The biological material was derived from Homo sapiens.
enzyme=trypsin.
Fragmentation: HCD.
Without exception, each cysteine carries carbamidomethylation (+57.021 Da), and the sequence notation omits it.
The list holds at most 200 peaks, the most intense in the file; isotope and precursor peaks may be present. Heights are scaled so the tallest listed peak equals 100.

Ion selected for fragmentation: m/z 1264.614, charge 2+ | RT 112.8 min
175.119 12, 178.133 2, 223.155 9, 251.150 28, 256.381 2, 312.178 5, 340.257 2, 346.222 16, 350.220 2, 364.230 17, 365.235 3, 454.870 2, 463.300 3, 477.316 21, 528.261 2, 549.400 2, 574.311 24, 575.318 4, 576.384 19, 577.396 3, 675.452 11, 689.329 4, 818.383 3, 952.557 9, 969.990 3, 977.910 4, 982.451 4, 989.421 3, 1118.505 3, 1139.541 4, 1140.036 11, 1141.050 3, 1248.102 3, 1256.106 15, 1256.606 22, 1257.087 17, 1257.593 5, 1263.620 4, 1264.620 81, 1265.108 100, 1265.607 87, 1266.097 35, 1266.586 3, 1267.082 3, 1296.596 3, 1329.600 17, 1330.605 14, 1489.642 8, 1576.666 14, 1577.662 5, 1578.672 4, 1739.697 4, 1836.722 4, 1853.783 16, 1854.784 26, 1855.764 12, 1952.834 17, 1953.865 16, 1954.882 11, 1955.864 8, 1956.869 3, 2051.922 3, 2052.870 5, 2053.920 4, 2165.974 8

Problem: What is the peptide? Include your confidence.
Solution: HLILVVNYSCPNHYEDYVHR (99%)

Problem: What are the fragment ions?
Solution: y1 (175.12); y2 (312.18); y4 (574.31); y5 (689.33); y6 (818.38); y8 (1118.51); y10 (1329.60); y11 (1489.64); y12 (1576.67); y13 (1739.70); y14 (1853.78); y15 (1952.83); y16 (2051.92); y18^2 (1139.54); b2 (251.15); b3 (364.23); b4 (477.32); b5 (576.38); b6 (675.45); b8 (952.56); y14-17 (1836.72); b3-18 (346.22); a2 (223.16); p-17^2 (1256.11); internal LIL (340.26); b3+i (365.24); y4+i (575.32); y18^2+i (1140.04); p-17^2+i (1256.61); y10+i (1330.61); y12+i (1577.66); y12+2i (1578.67); y14+i (1854.78)

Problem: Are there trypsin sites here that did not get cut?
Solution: The peptide contains none.

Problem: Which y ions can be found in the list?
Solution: y1, y2, y4, y5, y6, y8, y10, y11, y12, y13, y14, y15, y16 and y18.

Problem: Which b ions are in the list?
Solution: b2, b3, b4, b5, b6 and b8.